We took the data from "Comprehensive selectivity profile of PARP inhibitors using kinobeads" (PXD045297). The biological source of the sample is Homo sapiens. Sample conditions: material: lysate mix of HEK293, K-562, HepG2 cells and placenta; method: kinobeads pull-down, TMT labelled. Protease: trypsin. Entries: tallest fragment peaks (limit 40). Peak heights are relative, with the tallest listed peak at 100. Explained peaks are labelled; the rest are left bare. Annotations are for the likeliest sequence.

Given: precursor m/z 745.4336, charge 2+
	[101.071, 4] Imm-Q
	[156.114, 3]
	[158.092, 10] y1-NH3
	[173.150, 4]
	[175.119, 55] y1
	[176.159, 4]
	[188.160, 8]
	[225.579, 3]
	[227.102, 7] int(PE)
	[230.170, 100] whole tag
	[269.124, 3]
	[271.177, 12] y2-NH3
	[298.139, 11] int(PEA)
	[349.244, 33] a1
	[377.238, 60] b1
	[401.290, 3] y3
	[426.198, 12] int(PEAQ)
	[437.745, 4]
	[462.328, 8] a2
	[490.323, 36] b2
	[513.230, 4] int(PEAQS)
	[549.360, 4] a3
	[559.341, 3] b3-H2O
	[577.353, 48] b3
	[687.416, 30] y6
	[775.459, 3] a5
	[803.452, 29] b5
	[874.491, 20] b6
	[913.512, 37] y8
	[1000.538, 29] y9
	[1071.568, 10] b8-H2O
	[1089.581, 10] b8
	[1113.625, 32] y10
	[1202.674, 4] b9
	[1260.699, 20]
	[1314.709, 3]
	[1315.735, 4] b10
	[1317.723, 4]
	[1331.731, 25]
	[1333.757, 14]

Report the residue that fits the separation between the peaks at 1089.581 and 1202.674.
Peak-to-peak difference 113.093; matches leucine or isoleucine (L/I), residue mass 113.084.

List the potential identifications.
[TMT6plex]-FLSPEAQSLLR
Confidence: 0.99

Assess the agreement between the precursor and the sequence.
Taking 745.4324 as the calculated m/z, the error equals +1.6 ppm.

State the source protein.
Ribosomal protein S6 kinase alpha-3 (RPS6KA3, P51812), residues 290 to 300.

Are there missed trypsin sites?
The peptide contains none.